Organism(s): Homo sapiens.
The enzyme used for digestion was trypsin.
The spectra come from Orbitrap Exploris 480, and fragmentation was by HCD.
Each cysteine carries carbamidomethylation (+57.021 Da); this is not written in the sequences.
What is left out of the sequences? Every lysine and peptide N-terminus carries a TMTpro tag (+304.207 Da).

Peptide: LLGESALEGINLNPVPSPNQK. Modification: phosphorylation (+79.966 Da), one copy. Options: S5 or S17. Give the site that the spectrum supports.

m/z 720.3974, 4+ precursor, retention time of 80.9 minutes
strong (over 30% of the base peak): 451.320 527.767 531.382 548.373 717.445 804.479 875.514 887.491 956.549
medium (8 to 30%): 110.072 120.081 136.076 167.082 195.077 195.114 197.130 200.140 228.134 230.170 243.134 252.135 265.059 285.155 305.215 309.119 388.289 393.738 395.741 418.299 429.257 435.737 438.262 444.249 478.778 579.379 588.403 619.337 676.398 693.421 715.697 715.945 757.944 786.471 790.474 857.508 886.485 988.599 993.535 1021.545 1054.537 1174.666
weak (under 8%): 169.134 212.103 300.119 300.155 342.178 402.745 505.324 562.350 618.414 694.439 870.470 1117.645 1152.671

The site is S17: LLGESALEGINLNPVPS[+79.9663]PNQK. There is a fit between y6++ at 527.767, b5+ at 804.479 and b6+ at 875.514 and S17, and none between y6++ at 527.767, b5+ at 804.479 and b6+ at 875.514 and S5.

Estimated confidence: 99%
Ions assigned: [(875.514, "b6+"), (451.320, "y1+"), (527.767, "y6++"), (956.549, "y6-H3PO4+"), (804.479, "b5+"), (531.382, "b2+"), (717.445, "b4+"), (786.471, "b5-H2O+"), (1174.666, "b9+"), (418.299, "b1+"), (478.778, "y6-H3PO4++"), (790.474, "y4+"), (693.421, "y3+"), (228.134, "int. IN"), (988.599, "b7+"), (857.508, "b6-H2O+"), (579.379, "y2+"), (588.403, "b3+"), (265.059, "int. PS[+79.9663]"), (305.215, "whole tag"), (676.398, "y3-NH3+"), (395.741, "y4++"), (285.155, "int. GIN"), (243.134, "int. LE"), (197.130, "int. PV"), (200.140, "int. IN-CO"), (169.134, "int. PV-CO"), (342.178, "int. NLN"), (212.103, "int. NP"), (1117.645, "b8+"), (300.155, "int. LGE"), (562.350, "y2-NH3+"), (1152.671, "y8-H3PO4+")]